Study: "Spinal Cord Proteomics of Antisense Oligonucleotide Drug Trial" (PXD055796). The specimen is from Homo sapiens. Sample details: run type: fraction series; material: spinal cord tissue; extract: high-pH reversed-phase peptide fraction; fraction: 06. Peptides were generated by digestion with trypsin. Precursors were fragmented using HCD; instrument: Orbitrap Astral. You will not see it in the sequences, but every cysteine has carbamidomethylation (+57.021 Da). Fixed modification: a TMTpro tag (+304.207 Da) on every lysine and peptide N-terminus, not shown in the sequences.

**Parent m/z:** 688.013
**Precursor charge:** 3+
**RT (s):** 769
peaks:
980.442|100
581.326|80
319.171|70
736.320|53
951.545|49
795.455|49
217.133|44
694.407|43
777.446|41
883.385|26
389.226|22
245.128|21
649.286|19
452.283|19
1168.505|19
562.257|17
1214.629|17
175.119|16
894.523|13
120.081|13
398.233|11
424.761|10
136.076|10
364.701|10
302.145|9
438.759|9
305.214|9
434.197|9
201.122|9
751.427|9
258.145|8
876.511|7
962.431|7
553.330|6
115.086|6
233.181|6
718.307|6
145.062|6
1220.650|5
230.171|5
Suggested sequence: FEITVGMPFSSGADGSR
P(correct): 99%
Other candidates: none found
Monoisotopic mass: 2061.0162 Da; Explained intensity: 86%; Bond coverage: 14 of 16; Protein: Wolframin (WFS1, O76024); Organism: Homo sapiens; Order not shown by the fragments: G12-A13, G15-S16
Identified fragments: imm. F at 120.081 | int. SG at 145.062 | y1 at 175.119 | int. TV at 201.122 | int. PF-CO at 217.133 | int. PF at 245.128 | int. TVG at 258.145 | y3-NH3 at 302.145 | whole tag at 305.214 | y3 at 319.171 | y4 at 434.197 | b1 at 452.283 | a2 at 553.330 | y6 at 562.257 | b2 at 581.326 | y7 at 649.286 | b3 at 694.407 | y8-H2O at 718.307 | y8 at 736.320 | b4-H2O at 777.446 | b4 at 795.455 | b5-H2O at 876.511 | y9 at 883.385 | b5 at 894.523 | b6 at 951.545 | y10-H2O at 962.431 | y10 at 980.442 | y12 at 1168.505